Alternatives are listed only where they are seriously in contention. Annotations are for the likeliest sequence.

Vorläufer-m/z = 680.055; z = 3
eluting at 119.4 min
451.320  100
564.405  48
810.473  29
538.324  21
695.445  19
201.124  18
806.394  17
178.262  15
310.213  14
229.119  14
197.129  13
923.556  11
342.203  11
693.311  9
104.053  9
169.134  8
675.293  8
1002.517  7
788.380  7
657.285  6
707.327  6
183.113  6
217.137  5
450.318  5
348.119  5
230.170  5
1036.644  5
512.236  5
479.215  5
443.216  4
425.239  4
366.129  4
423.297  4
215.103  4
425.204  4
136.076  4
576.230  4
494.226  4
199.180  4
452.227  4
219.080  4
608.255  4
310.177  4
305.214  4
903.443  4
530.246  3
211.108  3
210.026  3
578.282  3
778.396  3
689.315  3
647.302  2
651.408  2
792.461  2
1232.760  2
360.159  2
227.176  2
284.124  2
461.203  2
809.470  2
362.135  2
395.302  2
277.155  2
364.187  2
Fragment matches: y1+ +K(+304.21) = 451.320; y2+ +I = 564.405; y3+ +M = 695.445; y4+ +D = 810.473; y5+ +L = 923.556; y6+ +I = 1036.644; y8+ +PV = 1232.760; b2+ +EV = 229.119; b4+ +VD = 443.216; b5+ +S = 530.246; b6+ +Y = 693.311; b7+ +L = 806.394; b8+ +P = 903.443; b9+ +V = 1002.517; y4-H2O+ = 792.461; b2-H2O+ = 211.108; b3-H2O+ = 310.177; b4-H2O+ = 425.204; b5-H2O+ = 512.236; b6-H2O+ = 675.293; b7-H2O+ = 788.380; a2+ = 201.124; a7+ = 778.396; PV-CO internal = 169.134; PV internal = 197.129; IL-CO internal = 199.180; VD internal = 215.103; IL internal = 227.176; YL internal = 277.155; LPV internal = 310.213; ILD internal = 342.203; DSY-H2O internal = 348.119; LDM internal = 360.159; SYL internal = 364.187; DSY internal = 366.129; LPVI internal = 423.297; DSYL internal = 479.215; PVILD internal = 538.324; imm(M) = 104.053; imm(Y) = 136.076; intact tag = 305.214
Leading candidate: EVVDSYLPVILDMIK(+304.21), 0.99
PTMs: a TMTpro tag on K15 | Monoisotopic mass: 2037.1393 Da | Explained intensity: 82% | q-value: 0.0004 | Protein's organism: Mus musculus | Neutral mass: 2037.143 Da

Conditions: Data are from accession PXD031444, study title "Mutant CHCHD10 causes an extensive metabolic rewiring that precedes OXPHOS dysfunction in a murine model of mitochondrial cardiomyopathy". The sample was obtained from Mus musculus. Sample details: material: heart. Enzyme: trypsin. MS/MS on Orbitrap Fusion Lumos, fragmentation by HCD.